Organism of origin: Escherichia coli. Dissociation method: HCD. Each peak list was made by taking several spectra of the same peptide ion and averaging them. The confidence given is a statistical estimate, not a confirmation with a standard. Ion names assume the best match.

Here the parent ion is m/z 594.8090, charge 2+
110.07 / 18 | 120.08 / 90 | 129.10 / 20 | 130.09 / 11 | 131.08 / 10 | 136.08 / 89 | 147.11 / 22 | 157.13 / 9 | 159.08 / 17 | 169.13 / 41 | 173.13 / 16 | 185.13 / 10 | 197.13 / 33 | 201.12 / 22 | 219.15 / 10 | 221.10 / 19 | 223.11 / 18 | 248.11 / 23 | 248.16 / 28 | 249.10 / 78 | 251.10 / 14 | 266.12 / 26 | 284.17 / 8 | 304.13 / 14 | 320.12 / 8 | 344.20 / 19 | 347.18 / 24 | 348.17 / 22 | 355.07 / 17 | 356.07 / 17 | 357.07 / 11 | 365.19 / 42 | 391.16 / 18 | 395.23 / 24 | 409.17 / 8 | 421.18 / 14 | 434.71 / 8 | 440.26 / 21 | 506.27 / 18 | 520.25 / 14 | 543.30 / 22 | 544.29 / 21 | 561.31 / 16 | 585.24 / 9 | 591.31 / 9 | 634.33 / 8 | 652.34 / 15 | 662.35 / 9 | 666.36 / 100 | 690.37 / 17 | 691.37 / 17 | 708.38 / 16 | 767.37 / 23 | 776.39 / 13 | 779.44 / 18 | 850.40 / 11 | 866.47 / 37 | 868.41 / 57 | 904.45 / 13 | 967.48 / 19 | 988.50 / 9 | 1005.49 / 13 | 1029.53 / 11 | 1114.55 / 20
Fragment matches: 147.11 [y1 +K], 988.50 [y9], 201.12 [b2 +VT], 129.10 [y1-18], 130.09 [y1-17], 173.13 [a2]
Hits:
- VTAEEVNN(deam)ALK [speculative, 30%]
- VTAEEVN(deam)NALK [speculative, 30%]
These differ only in where the modification sits.